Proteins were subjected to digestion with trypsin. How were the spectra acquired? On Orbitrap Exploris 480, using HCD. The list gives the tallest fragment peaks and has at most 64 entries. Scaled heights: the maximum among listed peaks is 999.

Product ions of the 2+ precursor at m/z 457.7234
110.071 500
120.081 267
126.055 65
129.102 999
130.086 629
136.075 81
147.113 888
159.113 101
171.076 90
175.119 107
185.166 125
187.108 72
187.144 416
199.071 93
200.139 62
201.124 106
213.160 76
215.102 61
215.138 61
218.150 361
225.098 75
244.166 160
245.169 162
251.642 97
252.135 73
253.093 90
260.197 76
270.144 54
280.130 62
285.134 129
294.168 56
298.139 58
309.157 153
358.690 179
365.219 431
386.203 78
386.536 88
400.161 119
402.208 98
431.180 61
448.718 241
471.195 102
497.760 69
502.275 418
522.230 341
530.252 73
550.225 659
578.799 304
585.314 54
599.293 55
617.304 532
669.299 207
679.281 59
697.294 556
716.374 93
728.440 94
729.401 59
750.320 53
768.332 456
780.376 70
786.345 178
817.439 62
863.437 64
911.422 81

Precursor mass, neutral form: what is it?
First m/z − 1.00728, then × 2: 913.432 Da.

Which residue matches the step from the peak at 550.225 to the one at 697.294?
The step is 147.069; phenylalanine (F) has residue mass 147.068 and matches it.

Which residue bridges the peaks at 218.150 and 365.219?
The residue matching the gap of 147.069 is phenylalanine (F), residue mass 147.068.

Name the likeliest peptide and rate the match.
1. [-17.0265]-QSVDHFAK	very high

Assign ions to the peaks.
129.10 y_1-H2O, 147.11 y_1, 550.23 b_5, 130.09 y_1-NH3, 697.29 b_6, 617.30 y_5, 110.07 imm H, 768.33 b_7, 365.22 y_3, 502.28 y_4, 218.15 y_2, 522.23 a_5, 120.08 imm F, 448.72 prec-H2O²⁺, 669.30 a_6, 358.69 y_6²⁺, 309.16 y_5²⁺, 285.13 internal HF, 400.16 internal DHF, 201.12 y_2-NH3, 159.11 internal SV-CO, 402.21 y_7²⁺, 251.64 y_4²⁺, 199.07 b_2, 716.37 y_6, 253.09 internal DH, 171.08 a_2, 225.10 internal DH-CO, 187.11 internal SV, 200.14 y_2-H2O, 280.13 b_3-H2O, 215.10 internal VD, 679.28 b_6-H2O, 298.14 b_3, 599.29 y_5-H2O, 270.14 a_3, 750.32 b_7-H2O

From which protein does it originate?
eIF5-mimic protein 1 (Bzw2, Q91VK1), residues 225 to 232.